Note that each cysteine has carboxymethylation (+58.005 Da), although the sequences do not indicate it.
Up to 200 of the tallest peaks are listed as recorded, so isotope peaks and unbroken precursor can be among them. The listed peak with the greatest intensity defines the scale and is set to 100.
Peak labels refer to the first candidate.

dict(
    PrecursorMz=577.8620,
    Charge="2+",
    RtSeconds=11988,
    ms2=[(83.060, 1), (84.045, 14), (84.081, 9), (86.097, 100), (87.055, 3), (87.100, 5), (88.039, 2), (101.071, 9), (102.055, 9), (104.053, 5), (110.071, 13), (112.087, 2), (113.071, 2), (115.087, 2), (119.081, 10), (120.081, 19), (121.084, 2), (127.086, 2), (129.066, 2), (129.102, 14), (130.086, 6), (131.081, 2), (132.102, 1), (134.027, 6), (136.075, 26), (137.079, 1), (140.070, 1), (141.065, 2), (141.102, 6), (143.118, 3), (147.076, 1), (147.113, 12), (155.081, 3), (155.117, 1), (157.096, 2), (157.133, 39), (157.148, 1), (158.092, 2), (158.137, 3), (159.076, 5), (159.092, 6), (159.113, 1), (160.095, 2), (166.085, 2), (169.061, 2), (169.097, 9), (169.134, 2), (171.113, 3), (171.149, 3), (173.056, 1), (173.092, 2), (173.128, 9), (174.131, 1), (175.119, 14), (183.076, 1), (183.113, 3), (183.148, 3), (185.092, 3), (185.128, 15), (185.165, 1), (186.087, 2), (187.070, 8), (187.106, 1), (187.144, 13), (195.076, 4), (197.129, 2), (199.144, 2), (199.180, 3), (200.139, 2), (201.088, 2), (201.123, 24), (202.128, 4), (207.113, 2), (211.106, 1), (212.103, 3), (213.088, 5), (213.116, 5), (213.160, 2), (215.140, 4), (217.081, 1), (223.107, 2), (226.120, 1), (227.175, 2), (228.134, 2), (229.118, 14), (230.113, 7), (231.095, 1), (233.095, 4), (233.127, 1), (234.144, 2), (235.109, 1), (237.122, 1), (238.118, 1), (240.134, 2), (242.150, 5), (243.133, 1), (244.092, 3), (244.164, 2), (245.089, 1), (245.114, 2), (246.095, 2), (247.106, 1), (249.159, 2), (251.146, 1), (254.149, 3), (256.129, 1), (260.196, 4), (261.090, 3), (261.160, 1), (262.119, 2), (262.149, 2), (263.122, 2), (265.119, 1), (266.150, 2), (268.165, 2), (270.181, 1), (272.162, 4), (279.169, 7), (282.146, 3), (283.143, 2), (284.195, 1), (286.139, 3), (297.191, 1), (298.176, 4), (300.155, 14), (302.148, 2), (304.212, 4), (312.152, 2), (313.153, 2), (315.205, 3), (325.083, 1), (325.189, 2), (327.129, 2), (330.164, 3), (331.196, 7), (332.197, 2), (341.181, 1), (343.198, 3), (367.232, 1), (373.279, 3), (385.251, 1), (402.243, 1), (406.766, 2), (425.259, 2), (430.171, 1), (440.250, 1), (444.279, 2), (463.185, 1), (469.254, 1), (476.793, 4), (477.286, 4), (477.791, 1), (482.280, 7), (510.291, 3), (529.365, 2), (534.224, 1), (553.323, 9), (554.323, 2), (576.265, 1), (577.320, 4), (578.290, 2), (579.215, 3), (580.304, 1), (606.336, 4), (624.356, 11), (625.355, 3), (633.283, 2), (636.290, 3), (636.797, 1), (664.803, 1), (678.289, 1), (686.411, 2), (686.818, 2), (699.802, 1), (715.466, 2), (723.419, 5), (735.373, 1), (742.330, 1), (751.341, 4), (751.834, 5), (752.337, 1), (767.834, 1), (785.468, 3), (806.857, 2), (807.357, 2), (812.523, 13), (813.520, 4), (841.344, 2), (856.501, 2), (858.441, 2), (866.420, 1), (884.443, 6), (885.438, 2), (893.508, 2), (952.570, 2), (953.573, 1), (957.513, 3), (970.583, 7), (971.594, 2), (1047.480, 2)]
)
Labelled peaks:
86.10 imm. L/I
157.13 a2
185.13 b2
129.10 y1-H2O
812.52 y8
147.11 y1
84.08 imm. K-NH3
970.58 y10
130.09 y1-NH3
87.10 imm. L/I 13C
242.15 b3
272.16 int. IGT
477.29 y10-NH3++
476.79 y10-H2O++
260.20 y2
813.52 y8 13C
254.15 int. IGT-H2O
373.28 y3
343.20 b4
286.14 int. TPS
158.14 a2 13C
529.37 y5
406.77 y8++
971.59 y10 13C
715.47 y7
952.57 y10-H2O
325.19 b4-H2O
440.25 b5
953.57 y10-H2O 13C
256.13 int. GTP
341.18 int. PSVG
477.79 y10-NH3++ 13C
238.12 int. GTP-H2O
270.18 int. GVL
Best candidate: AIGTPSVGVLLK
Chance of being right: 0.99
Modified residues: none | Formula: C53H95N13O15 | Calculated mass: 1153.7071 Da | Explained intensity: 33% | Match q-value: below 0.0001 | Neutral mass: 1153.709 Da | Residues the ladder does not order: A1-I2, S6-V7, G8-V9
Likely also present: VETIGDAYCVAAGLHR (3+, m/z 578.28): y1 175.12, b2 229.12, b3 330.16, y3 425.26, y4 482.28, y5 553.32, y6 624.36, y8 884.44

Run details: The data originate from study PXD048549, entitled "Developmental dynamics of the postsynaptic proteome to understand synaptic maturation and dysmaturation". Species listed for the study: Callithrix jacchus and Mus musculus. Experimental condition: health: normal; time: adult; extract: postsynaptic density fraction. Protease used: trypsin. MS instrument: Q Exactive HF-X | fragmentation: HCD.